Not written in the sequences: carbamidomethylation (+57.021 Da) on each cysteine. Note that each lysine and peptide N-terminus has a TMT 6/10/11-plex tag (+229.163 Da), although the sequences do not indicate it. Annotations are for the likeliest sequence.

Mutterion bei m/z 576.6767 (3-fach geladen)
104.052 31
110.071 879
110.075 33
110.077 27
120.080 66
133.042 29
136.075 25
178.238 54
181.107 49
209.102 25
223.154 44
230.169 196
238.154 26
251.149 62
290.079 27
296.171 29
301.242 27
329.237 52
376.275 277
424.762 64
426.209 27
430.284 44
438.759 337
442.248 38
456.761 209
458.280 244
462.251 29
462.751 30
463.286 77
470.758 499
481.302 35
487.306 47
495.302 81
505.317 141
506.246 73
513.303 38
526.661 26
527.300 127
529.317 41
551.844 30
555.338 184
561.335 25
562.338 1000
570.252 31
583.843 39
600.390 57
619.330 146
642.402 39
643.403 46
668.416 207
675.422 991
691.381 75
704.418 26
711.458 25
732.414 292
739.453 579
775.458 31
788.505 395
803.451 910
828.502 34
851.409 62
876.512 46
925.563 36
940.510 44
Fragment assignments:
104.052	imm. M
110.071	imm. H
181.107	int AH-CO
209.102	int AH
223.154	int HL-CO
230.169	whole tag
251.149	int HL
376.275	y1
442.248	b2-CH4SO
463.286	y6²⁺
470.758	b6²⁺
487.306	y2-H2O
505.317	y2
506.246	b2
527.300	b7²⁺
555.338	precursor-CH4SO³⁺
562.338	y3
583.843	b8²⁺
619.330	b3
668.416	b4-CH4SO
675.422	y4
704.418	a4
732.414	b4
739.453	b5-CH4SO
775.458	a5
788.505	y5
803.451	b5
876.512	b6-CH4SO
925.563	y6
940.510	b6
Match: M(+15.99)ELLAHLLGEK
Reliability: 0.99
Formula: C72[13C]8H136N16[15N]2O21S
Calculated monoisotopic mass: 1727.0057 Da
Matched intensity: 79%
Bonds covered: 9 of 10
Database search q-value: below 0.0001
Species: Felis catus
Measured neutral mass: 1727.008 Da
Order taken from the database: M1-E2

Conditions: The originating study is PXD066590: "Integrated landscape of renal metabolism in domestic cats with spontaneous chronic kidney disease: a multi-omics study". Biological source: Felis catus. Conditions of this sample: material: kidney cortex. Enzyme used for proteolysis: trypsin. The mass spectrometer used for acquisition was Orbitrap Fusion Lumos.